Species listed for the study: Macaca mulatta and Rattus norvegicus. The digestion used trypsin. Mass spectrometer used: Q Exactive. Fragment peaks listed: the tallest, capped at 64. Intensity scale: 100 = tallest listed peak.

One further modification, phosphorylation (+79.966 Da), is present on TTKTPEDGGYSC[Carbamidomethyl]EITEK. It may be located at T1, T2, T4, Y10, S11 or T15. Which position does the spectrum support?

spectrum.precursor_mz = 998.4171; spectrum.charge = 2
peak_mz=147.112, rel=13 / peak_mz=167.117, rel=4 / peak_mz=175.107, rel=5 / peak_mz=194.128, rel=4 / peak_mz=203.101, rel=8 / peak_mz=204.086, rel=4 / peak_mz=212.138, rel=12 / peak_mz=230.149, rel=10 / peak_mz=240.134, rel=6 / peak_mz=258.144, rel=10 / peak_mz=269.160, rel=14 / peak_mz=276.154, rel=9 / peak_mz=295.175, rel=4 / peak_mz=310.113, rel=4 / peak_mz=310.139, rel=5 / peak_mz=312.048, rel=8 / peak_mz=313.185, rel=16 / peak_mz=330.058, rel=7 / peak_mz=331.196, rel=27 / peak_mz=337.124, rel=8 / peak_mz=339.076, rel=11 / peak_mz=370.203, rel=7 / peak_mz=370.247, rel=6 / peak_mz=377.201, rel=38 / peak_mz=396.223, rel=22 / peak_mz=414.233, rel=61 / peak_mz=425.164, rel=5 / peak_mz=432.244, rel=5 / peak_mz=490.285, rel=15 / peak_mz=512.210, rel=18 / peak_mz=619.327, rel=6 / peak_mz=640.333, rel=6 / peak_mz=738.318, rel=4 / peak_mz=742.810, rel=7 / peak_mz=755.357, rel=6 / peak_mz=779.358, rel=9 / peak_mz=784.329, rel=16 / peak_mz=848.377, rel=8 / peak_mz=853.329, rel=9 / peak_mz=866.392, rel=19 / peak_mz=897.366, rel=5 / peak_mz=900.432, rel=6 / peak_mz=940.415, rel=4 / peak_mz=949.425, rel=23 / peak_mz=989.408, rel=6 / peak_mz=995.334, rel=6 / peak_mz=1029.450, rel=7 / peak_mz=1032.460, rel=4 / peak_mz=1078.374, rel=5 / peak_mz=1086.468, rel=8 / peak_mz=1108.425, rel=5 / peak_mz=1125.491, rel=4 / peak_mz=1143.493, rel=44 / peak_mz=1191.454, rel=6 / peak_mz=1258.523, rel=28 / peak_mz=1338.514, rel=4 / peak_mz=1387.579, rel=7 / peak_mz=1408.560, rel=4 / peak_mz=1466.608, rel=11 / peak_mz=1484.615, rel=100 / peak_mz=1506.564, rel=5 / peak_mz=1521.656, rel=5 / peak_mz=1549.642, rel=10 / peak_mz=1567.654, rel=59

The site is T4: TTKT[Phospho]PEDGGYSC[Carbamidomethyl]EITEK. Judged by b2 at 203.101, b3 at 331.196 and y15++ at 897.366, the fit is to T4 and not to T2. Supporting ion data: b2 at 203.101, b3 at 331.196 and y15++ at 897.366. Fit: T4, not T1. Ion(s) y10 at 1143.493, y11 at 1258.523 and y13 at 1484.615: match for T4, no match for Y10.

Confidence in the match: very strong, 99%
Peak assignments:
147.112 → y1
175.107 → a2
203.101 → b2
212.138 → int(TK-H2O)
230.149 → int(TK)
258.144 → y2-H2O
276.154 → y2
310.113 → int(KT[Phospho])
313.185 → b3-H2O
331.196 → b3
377.201 → y3
414.233 → b4-H3PO4
490.285 → y4
512.210 → b4
619.327 → y5
640.333 → b6-H3PO4
742.810 → y13++
755.357 → b7-H3PO4
779.358 → y6
784.329 → y14-H3PO4++
848.377 → y7-H2O
853.329 → b7
866.392 → y7
897.366 → y15++
949.425 → prec-H3PO4++
989.408 → prec-H2O++
1029.450 → y8
1032.460 → b10-H3PO4
1086.468 → y9
1125.491 → y10-H2O
1143.493 → y10
1258.523 → y11
1408.560 → b13-H3PO4
1466.608 → y13-H2O
1484.615 → y13
1521.656 → b14-H3PO4
1567.654 → y14-H3PO4